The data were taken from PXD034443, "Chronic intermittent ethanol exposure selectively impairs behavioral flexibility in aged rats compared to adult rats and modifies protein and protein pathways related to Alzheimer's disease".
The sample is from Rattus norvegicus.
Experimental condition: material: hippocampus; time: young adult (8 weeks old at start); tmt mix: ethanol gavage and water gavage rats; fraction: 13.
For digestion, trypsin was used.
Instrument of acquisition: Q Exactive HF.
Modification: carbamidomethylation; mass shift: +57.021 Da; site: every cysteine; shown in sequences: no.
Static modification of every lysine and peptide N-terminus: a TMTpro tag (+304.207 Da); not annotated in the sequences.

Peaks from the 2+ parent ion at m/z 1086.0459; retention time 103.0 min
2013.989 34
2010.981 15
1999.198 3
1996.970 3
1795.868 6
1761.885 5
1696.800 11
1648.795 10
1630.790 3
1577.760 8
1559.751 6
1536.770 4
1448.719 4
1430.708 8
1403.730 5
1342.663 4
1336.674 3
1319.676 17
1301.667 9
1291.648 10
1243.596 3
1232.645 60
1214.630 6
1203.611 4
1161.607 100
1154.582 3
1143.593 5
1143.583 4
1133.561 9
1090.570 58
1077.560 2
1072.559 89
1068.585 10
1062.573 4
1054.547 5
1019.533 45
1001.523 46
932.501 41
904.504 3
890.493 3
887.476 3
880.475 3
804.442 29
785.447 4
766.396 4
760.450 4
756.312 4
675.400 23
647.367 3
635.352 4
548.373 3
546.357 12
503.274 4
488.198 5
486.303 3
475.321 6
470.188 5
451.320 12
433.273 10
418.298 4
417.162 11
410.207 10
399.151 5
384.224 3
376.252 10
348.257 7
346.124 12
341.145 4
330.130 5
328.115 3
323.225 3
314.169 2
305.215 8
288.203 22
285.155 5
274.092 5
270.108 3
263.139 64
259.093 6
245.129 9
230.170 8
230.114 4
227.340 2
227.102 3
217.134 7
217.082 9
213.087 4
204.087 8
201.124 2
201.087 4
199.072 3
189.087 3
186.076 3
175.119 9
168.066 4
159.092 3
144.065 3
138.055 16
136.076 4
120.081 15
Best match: QLEEQSAAASEEALFPF (0.99)
PTMs: only the fixed ones
Calculated mass: 2170.0755 Da
Error: +0.8 ppm
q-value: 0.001
Cleavage: one end was not made by the enzyme
Stretches of unproven order: P16-F17
Fragment matches: 120.081 imm F, 189.087 internal-SE-CO, 199.072 internal-SE-H2O, 201.087 internal-EA, 217.082 internal-SE, 230.114 internal-SAA, 245.129 y2-H2O, 259.093 internal-EE, 263.139 y2, 305.215 tag ion, 314.169 internal-EAL, 328.115 internal-SEE-H2O, 330.130 internal-EEA, 346.124 internal-SEE, 410.207 y3, 417.162 internal-ASEE, 433.273 b1, 546.357 b2, 675.400 b3, 804.442 b4, 904.504 a5, 932.501 b5, 1001.523 b6-H2O, 1019.533 b6, 1062.573 a7, 1072.559 b7-H2O, 1090.570 b7, 1143.593 b8-H2O, 1161.607 b8, 1214.630 b9-H2O, 1232.645 b9, 1301.667 b10-H2O, 1319.676 b10, 1430.708 b11-H2O, 1448.719 b11, 1559.751 b12-H2O, 1577.760 b12, 1630.790 b13-H2O, 1648.795 b13, 1761.885 b14